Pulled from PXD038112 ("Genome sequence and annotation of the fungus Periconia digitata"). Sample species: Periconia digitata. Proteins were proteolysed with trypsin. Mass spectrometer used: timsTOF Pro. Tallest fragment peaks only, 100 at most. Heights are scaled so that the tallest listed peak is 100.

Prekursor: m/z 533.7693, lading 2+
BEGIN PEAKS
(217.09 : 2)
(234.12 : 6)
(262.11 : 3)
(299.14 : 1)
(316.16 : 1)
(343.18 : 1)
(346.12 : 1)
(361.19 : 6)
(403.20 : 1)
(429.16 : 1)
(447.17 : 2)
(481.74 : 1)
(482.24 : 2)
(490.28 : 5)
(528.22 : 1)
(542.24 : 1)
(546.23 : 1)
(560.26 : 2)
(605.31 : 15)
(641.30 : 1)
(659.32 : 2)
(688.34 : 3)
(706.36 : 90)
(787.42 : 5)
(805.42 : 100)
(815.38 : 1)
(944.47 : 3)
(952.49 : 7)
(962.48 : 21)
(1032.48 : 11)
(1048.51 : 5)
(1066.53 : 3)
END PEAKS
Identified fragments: y4 490.28, y5 +D 605.31, y6 +T 706.36, y7 +V 805.42, y8 +F 952.49, b2 +NF 262.11, y6-H2O 688.34, y7-H2O 787.42, a2 234.12, p 1066.53, int(TDE) 346.12, int(TDET) 447.17
Peptide matches:
* NFVTDETLK (prob. 0.99)
Modified residues: none
Molecular formula: C47H75N11O17
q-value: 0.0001
Protein: Glucose-6-phosphate isomerase (PDIGIT_LOCUS10794, A0A9W4UKJ0)
Protein positions: 63-71
Observed mass: 1065.524 Da
Order not fixed by the main ion series: E6-K9